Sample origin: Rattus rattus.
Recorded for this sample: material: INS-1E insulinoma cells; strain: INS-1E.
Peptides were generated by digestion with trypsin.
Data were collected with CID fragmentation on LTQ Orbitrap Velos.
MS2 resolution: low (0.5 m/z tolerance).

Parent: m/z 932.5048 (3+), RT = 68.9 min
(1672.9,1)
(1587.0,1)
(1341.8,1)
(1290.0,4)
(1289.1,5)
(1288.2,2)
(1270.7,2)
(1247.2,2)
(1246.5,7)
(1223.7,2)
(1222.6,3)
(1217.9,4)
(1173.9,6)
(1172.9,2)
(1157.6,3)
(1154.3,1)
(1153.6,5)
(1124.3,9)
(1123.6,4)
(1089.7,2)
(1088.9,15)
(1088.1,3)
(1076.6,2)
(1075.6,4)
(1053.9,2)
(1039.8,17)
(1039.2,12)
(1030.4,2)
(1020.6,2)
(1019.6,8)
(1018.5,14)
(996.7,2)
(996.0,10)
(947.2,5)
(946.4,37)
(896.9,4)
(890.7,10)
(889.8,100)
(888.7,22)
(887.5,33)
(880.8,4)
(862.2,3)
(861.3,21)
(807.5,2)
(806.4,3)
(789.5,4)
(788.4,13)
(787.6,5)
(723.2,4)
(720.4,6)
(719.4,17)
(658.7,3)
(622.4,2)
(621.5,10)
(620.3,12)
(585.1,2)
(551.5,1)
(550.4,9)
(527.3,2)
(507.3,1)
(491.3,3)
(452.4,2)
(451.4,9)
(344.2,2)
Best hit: [Acetyl]-ATFEEVSVLGFEEFDK[iTRAQ8plex]AVK[iTRAQ8plex]
How sure: secure
Next best: none in contention
Molecular formula: C115[13C]14H199N27[15N]2O39
Theoretical neutral mass: 2794.4890 Da
Share of listed intensity explained: 78%
Bonds covered: 13 of 18
Precursor neutral mass: 2794.493 Da
Order taken from the database: A1-F3, E13-K16
Peaks accounted for: 451.4 is y(1)+ | 550.4 is y(2)+ | 621.5 is y(3)+ | 723.2 is y(7)++ | 787.6 is y(8)++ | 889.8 is y(10)++ | 946.4 is y(11)++ | 996.0 is y(12)++ | 1039.2 is y(13)++ | 1088.9 is y(14)++ | 1217.9 is y(16)++ | 491.3 is b(4)+ | 620.3 is b(5)+ | 719.4 is b(6)+ | 806.4 is b(7)+ | 1018.5 is b(9)+ | 1075.6 is b(10)+ | 1222.6 is b(11)+ | 1088.1 is b(16)++ | 1123.6 is b(17)++ | 788.4 is b(7)-H2O+ | 887.5 is b(8)-H2O+ | 861.3 is y(9)++ or y(17)+++ | 452.4 is y(1)+ isotope | 551.5 is y(2)+ isotope | 622.4 is y(3)+ isotope | 720.4 is b(6)+ isotope | 789.5 is b(7)-H2O+ isotope | 807.5 is b(7)+ isotope | 888.7 is b(8)-H2O+ isotope | 1019.6 is b(9)+ isotope | 1076.6 is b(10)+ isotope | 1223.7 is b(11)+ isotope